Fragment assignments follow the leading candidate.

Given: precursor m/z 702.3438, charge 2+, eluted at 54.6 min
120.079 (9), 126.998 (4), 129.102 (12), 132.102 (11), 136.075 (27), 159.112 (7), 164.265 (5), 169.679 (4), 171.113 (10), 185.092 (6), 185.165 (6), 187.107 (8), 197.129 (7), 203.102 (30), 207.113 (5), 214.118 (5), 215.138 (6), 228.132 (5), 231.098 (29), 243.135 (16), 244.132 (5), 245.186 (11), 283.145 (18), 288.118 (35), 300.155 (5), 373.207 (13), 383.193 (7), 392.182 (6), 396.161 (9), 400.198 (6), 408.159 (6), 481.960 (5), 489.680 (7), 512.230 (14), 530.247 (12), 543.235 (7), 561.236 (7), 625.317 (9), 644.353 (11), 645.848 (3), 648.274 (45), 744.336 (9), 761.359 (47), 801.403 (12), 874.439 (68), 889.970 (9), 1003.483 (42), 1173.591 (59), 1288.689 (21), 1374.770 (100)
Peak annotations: y5 at 561.236 | y6 at 648.274 | y7 at 761.359 | y8 at 874.439 | y9 at 1003.483 | y11 at 1173.591 | b2 at 231.098 | b3 at 288.118 | b5 at 530.247 | y5-H2O at 543.235 | y7-NH3 at 744.336 | b4-H2O at 383.193 | b5-H2O at 512.230 | b6-H2O at 625.317 | a2 at 203.102 | internal-GL at 171.113 | internal-LE-CO at 215.138 | internal-LE at 243.135 | internal-EGL at 300.155 | internal-SGNH at 396.161 | immonium F at 120.079
Sequence: TEGLEILSGNHFS (confidence 99%)
Formula: C61H94N16O22
Theoretical neutral mass: 1402.6729 Da
Precursor mass error: +0.1 ppm
Matched intensity: 58%
Bond coverage: 7 of 12
Taxon: Homo sapiens
Precursor neutral mass: 1402.673 Da
Residues whose order the peaks leave open: T1-E2, G9-S13

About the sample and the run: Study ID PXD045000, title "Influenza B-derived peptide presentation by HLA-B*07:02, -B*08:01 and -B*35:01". Derived from Homo sapiens. Sample details: strain: C1R.B*07:02; material: B-lymphoblastoid cells; genotype: transfected with HLA-B*07:02; treatment: uninfected; extract: HLA class I peptides immunopurified with W6/32 antibody; fraction: pool 3. No enzymatic digestion preceded the measurement of these peptides. The data come from Q Exactive.